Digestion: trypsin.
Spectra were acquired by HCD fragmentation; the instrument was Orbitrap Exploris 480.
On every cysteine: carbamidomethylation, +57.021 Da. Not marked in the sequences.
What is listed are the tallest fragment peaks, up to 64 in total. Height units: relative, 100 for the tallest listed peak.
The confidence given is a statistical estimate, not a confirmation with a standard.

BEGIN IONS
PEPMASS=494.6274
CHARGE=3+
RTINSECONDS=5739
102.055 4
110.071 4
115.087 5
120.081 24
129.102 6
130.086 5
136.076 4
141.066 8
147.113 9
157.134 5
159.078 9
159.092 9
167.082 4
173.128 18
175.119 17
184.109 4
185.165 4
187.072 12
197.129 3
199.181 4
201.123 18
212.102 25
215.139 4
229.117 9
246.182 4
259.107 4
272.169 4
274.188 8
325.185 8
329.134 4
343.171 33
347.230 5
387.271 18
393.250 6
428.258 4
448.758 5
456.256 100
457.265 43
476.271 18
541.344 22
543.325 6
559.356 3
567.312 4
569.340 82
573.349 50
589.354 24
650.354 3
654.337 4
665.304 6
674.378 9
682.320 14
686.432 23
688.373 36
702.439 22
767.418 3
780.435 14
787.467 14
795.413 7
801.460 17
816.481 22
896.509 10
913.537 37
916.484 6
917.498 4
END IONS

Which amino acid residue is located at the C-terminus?
Lysine, symbol K.

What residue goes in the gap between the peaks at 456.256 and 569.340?
Gap of 113.084 observed, consistent with residue mass 113.084 for leucine or isoleucine (L/I).

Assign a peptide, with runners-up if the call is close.
1. RADLIPNLIETVK, probability 99%

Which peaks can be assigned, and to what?
y1 (147.113) | y2 (246.182) | y3 (347.230) | y4 (476.271) | y5 (589.354) | y6 (702.439) | y7 (816.481) | y8 (913.537) | b3 (343.171) | b4 (456.256) | b5 (569.340) | b7 (780.435) | y1-H2O (129.102) | y1-NH3 (130.086) | y8-NH3 (896.509) | y8-NH3^2 (448.758) | b6-NH3^2 (325.185) | a4 (428.258) | a5 (541.344) | TV-CO internal (173.128) | PN-CO internal (184.109) | TV internal (201.123) | PN internal (212.102) | DL internal (229.117) | LIET internal (457.265) | PNLIE internal (567.312) | immonium E (102.055)
Further peaks fit a co-eluting peptide: ADIDWLVR, charge 2, m/z 494.27; its peaks: y1 (175.119) | b2 (187.072) | y2 (274.188) | y3 (387.271) | y4 (573.349) | y5 (688.373) | y6 (801.460) | y7 (916.484)